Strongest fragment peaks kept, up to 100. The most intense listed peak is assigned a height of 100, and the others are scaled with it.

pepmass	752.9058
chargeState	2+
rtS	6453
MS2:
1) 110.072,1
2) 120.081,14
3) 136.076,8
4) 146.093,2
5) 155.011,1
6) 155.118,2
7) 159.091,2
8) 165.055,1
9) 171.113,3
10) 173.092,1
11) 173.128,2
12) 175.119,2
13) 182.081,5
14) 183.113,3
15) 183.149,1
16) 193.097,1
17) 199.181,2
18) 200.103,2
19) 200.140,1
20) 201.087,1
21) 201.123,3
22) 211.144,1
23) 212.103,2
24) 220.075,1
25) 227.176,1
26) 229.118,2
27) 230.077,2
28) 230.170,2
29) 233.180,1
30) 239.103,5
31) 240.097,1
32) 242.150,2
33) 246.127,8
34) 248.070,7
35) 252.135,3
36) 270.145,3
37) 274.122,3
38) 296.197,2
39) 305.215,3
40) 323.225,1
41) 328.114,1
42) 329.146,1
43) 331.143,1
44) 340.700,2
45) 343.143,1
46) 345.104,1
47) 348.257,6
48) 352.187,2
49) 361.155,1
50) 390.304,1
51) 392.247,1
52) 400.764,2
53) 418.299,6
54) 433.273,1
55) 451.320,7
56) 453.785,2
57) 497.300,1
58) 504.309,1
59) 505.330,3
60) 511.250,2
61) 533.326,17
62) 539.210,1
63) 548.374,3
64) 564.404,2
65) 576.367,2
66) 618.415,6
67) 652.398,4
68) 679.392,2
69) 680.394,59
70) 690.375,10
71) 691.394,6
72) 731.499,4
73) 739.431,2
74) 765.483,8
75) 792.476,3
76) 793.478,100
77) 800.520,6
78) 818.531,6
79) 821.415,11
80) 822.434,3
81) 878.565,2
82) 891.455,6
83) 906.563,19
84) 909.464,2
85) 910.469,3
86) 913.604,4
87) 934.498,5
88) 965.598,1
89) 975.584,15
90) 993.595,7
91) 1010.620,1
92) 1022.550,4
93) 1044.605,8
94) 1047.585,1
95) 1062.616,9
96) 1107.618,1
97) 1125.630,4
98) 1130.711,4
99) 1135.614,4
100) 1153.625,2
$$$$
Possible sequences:
- (tmtpro)-LDFLLSC(cam)IGY	99%
Monoisotopic mass: 1503.7968 Da | Error: +0.2 ppm | Protein: Sodium-dependent proline transporter (Slc6a7, P28573) | Peptide ends: one end was not made by the enzyme | Residues the ladder does not order: none
Peaks accounted for: 793.478 -> b4+ | 680.394 -> b3+ | 906.563 -> b5+ | 533.326 -> b2+ | 975.584 -> b6-H2O+ | 120.081 -> immonium F | 765.483 -> a4+ | 136.076 -> immonium Y | 246.127 -> int(C(cam)I-CO) | 993.595 -> b6+ | 248.070 -> int(SC(cam)) | 418.299 -> b1+ | 182.081 -> y1+ | 239.103 -> y2+ | 1135.614 -> b7-H2O+ | 652.398 -> a3+ | 1125.630 -> a7+ | 171.113 -> int(IG) | 305.215 -> cleaved tag | 183.113 -> int(LS-H2O) | 201.123 -> int(LS) | 505.330 -> a2+ | 274.122 -> int(C(cam)I) | 1153.625 -> b7+ | 352.187 -> y3+ | 878.565 -> a5+ | 199.181 -> int(LL-CO) | 173.128 -> int(LS-CO) | 343.143 -> int(LSC(cam)-H2O) | 390.304 -> a1+ | 361.155 -> int(LSC(cam)) | 227.176 -> int(LL) | 331.143 -> int(C(cam)IG) | 220.075 -> int(SC(cam)-CO) | 965.598 -> a6+

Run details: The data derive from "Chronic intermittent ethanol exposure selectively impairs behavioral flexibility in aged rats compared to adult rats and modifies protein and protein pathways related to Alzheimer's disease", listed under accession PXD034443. Derived from Rattus norvegicus. Protease: trypsin. For these measurements the instrument was Q Exactive HF.